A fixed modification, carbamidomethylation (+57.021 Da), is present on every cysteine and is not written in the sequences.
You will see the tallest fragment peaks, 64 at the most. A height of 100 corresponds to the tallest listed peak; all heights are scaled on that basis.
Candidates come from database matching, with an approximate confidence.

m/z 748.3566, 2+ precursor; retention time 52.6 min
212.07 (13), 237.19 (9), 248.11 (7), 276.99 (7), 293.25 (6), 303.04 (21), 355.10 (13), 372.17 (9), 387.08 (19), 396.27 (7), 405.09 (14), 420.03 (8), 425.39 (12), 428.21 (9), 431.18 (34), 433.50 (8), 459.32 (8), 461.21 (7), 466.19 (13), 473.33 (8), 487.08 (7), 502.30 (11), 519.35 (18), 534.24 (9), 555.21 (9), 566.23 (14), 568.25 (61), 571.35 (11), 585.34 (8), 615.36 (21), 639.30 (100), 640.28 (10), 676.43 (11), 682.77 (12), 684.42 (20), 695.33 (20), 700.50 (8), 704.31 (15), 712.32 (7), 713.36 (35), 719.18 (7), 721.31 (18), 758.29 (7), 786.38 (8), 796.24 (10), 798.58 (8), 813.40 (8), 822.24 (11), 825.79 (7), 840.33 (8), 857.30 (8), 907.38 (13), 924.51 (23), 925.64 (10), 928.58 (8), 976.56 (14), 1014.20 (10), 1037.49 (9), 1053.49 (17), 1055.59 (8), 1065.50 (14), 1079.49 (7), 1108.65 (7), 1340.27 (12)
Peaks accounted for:
- 303.04: y2
- 431.18: y3
- 568.25: y4
- 639.30: y5
- 924.51: y7
- 1053.49: y8
- 372.17: b4
- 758.29: b7
- 857.30: b8
- 928.58: b9
- 1065.50: b10
- 721.31: y6-17
- 907.38: y7-17
- 355.10: b4-17
- 555.21: b6-17
- 840.33: b8-17
- 1037.49: a10
- 640.28: y5 isotope
- 925.64: y7 isotope
Call: AANDAEWVAHQQR [99%]
Theoretical neutral mass: 1494.6964 Da
Mass error: +1.5 ppm
Intensity explained: 44%
Bond coverage: 8 of 12
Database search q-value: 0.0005
Species: Leishmania donovani

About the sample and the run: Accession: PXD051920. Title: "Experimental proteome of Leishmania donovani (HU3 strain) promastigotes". Species of origin: Leishmania donovani. The sample: strain: HU3; material: promastigote cells; time: mid-logarithmic growth phase; medium: RPMI with 10% fetal bovine serum and hemin. Protein digestion was performed with trypsin. Spectra from LTQ Orbitrap Velos. Expect fragment mass errors of up to 0.5 m/z.